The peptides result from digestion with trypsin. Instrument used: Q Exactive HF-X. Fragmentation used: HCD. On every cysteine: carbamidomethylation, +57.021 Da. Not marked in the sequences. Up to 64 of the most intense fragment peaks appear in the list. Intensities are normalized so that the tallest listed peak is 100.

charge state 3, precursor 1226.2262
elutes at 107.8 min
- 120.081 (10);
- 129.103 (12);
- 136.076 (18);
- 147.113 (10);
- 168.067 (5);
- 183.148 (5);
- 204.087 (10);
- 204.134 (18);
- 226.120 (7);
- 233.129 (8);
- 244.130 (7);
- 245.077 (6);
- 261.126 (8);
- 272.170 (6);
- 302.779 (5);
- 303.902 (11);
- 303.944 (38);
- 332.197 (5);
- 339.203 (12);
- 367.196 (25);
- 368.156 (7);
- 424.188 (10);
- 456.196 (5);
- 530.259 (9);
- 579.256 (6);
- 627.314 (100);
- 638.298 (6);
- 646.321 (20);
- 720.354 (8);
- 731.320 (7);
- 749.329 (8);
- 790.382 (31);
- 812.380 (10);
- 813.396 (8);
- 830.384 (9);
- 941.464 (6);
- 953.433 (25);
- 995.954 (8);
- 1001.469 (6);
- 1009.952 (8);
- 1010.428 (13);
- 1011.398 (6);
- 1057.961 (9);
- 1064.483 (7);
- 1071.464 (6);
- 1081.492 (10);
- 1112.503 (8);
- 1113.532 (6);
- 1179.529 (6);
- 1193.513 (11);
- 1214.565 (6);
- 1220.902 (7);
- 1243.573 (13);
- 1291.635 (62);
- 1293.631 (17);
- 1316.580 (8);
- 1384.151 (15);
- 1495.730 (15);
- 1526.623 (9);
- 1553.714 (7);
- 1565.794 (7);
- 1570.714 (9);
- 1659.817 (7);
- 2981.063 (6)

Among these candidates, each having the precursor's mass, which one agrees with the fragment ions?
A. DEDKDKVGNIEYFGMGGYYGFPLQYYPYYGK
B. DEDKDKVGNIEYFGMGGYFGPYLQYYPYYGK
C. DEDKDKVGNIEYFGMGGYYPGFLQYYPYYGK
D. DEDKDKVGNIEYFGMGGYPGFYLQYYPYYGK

A, DEDKDKVGNIEYFGMGGYYGFPLQYYPYYGK.

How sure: 99%
Peak assignments:
- Imm-F, 120.08
- y1-H2O, 129.10
- Imm-Y, 136.08
- y1, 147.11
- y2, 204.13
- internal-DK, 244.13
- b2, 245.08
- internal-PLQ, 339.20
- y3, 367.20
- internal-YYP, 424.19
- y4, 530.26
- y5, 627.31
- y10++, 646.32
- b6, 731.32
- y6, 790.38
- b7-H2O, 812.38
- b7, 830.38
- y7, 953.43
- b9, 1001.47
- b18++, 1009.95
- y8-NH3, 1064.48
- y8, 1081.49
- b21++, 1193.51
- b11, 1243.57
- y10, 1291.64
- y12, 1495.73
- b13, 1553.71